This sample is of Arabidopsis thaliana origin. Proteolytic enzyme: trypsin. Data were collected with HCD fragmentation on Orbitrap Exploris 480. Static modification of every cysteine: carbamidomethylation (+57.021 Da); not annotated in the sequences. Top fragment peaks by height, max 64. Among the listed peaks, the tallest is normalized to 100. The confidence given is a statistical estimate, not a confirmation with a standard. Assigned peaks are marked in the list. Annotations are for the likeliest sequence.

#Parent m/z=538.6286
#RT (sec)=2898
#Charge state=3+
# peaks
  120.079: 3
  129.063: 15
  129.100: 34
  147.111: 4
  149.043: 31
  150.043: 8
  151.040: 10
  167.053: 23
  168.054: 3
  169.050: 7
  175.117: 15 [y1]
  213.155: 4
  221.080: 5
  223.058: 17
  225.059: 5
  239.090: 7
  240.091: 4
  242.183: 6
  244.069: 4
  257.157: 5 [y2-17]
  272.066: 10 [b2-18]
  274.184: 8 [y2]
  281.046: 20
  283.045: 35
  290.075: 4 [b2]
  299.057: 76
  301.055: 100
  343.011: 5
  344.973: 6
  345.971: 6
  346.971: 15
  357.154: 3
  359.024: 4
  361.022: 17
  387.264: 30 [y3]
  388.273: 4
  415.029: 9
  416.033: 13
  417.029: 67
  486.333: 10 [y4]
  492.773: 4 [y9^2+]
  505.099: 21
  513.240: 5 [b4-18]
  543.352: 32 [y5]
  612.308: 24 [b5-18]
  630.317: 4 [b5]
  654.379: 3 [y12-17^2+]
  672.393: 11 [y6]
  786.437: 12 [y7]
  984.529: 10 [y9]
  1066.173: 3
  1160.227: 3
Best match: ECLKVPTNEGVLVR, probability 0.99
Calculated mass: 1612.8607 Da
Backbone bonds with an ion: 9 of 13
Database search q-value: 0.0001